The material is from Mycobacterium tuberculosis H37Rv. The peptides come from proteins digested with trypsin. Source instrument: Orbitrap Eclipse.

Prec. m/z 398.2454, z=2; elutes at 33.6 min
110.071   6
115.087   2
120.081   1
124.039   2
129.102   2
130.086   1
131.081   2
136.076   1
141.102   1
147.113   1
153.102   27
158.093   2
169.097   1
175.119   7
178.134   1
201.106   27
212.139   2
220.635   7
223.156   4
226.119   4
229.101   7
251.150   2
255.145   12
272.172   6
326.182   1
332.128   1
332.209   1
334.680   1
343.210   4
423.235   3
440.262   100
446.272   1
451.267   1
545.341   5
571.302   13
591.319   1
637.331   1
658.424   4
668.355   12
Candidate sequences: {"HLVLASR": "good, 90%"}
PTMs: none | Elemental formula: C35H62N12O9 | Error: -0.0 ppm | Share of listed intensity explained: 11% | Bonds covered: 4 of 6 | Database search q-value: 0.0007
Peak labels:
175.119 y1 +R
446.272 y4 +LAS
545.341 y5 +V
658.424 y6 +L
251.150 b2 +HL
158.093 y1-NH3
332.209 b3-H2O
223.156 a2
110.071 H immonium